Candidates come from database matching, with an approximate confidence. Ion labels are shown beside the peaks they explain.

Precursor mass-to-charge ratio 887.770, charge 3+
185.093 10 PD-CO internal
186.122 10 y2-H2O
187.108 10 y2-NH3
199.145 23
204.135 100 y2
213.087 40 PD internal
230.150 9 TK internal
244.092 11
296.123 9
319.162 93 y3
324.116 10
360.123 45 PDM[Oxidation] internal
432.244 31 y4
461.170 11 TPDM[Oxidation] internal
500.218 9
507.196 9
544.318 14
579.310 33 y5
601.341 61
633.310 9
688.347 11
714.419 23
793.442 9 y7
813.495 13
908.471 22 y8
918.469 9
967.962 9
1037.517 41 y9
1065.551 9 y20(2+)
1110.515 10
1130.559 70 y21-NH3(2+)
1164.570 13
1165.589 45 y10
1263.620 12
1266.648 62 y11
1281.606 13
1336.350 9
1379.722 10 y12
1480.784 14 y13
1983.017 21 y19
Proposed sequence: ATPDM[Oxidation]FGSTGSITITKEDTIFLN[Deamidated]GK
Probability: 0.98
Runners-up: none close
Mods: oxidation on M5 and deamidation on N23
Calculated mass: 2660.2891 Da
Bonds covered: 13 of 24
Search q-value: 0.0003
From protein: Heat shock protein 60 (BJF96_g241, A0AA44WSX1)
Protein's organism: Verticillium dahliae
Observed mass: 2660.288 Da

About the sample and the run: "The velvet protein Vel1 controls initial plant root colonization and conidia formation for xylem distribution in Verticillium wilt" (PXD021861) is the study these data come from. Sample origin: Verticillium dahliae JR2. Conditions of this sample: strain: JR2; material: mycelium; medium: potato dextrose medium; time: 72 h growth; extract: GFP-Trap affinity pull-down. Digestion: trypsin. Acquisition was done on Q Exactive HF. Peaks come from MaxQuant's processed lists, in which most multiply charged fragments are given as 1+.